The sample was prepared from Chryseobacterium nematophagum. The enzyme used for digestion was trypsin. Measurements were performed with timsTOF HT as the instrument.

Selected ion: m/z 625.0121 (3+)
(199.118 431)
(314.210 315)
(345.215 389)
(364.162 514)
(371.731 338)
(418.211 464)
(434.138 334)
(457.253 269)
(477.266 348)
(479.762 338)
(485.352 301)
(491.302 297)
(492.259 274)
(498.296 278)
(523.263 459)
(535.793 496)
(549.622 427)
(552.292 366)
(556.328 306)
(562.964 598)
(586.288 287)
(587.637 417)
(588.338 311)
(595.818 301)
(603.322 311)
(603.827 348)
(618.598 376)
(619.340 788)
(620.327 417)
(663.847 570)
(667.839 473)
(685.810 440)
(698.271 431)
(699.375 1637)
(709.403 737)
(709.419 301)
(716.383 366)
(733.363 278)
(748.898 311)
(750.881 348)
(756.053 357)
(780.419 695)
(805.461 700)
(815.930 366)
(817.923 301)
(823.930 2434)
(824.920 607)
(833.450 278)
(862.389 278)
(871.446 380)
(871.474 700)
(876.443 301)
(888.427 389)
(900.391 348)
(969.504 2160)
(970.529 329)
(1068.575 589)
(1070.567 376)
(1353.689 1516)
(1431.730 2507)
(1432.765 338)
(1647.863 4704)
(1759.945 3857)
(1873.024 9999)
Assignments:
314.210: b3
364.162: internal-PEH
492.259: internal-KPEH
549.622: y14^3
586.288: y4
603.322: y10^2
603.827: y10^2 M+1
619.340: prec-17^3
667.839: y11^2
699.375: y5
780.419: y13^2
805.461: b7
823.930: y14^2
871.474: y15-18^2
969.504: y8
1068.575: y9
1431.730: y12
1759.945: y15
1873.024: prec
Candidate: ILSKPEHVGNVLEYFK
How sure: confident
Monoisotopic mass: 1872.0145 Da; Error: -0.0 ppm; Cleavages seen: 10 of 15; Stretches of unproven order: G9-V11, E13-K16